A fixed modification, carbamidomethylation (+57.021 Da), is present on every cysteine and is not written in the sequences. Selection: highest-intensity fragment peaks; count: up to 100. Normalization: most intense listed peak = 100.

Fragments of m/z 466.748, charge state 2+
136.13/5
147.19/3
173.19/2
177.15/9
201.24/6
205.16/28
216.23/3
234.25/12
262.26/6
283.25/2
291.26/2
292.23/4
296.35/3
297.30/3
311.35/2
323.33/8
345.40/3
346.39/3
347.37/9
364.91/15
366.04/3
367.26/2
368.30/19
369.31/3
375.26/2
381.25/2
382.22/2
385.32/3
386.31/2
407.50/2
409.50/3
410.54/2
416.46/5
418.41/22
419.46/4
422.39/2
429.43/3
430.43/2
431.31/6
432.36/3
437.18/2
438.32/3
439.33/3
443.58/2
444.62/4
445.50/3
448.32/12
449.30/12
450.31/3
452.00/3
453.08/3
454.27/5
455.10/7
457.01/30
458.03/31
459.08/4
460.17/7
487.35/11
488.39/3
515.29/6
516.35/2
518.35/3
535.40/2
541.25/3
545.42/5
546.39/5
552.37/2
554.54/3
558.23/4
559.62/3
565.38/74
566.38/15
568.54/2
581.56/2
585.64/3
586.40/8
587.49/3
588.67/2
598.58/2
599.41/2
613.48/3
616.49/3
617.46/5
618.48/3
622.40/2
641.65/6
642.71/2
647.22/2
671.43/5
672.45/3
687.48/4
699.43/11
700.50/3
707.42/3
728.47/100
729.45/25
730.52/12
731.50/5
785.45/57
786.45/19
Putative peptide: FGYFAISK
Confidence in the match: very strong, 99%
Also possible: n/a
Modifications: none; Elemental formula: C47H65N9O11; Calculated monoisotopic mass: 931.4804 Da; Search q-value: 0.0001; Measured neutral mass: 931.481 Da; Order not shown by the fragments: none
What each peak is:
m/z 728.47: y6
m/z 565.38: y5
m/z 785.45: y7
m/z 458.03: precursor-H2O²⁺
m/z 205.16: b2
m/z 729.45: y6 isotope
m/z 418.41: y4
m/z 368.30: b3
m/z 786.45: b7
m/z 566.38: y5 isotope
m/z 364.91: y6²⁺
m/z 234.25: y2
m/z 699.43: b6
m/z 347.37: y3
m/z 177.15: a2
m/z 586.40: b5
m/z 515.29: b4
m/z 136.13: immonium Y
m/z 419.46: y4 isotope
m/z 369.31: b3 isotope
m/z 700.50: b6 isotope
m/z 216.23: y2-H2O
m/z 147.19: y1
m/z 587.49: b5 isotope
m/z 516.35: b4 isotope

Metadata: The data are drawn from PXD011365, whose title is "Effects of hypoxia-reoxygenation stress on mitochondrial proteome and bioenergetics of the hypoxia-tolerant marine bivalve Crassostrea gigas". Sample source (organism): Magallana gigas. Recorded for this sample: material: gill mitochondria; extract: phosphoprotein-enriched mitochondrial proteins. Protein cleavage by trypsin. MS2 resolution: low (0.5 m/z tolerance).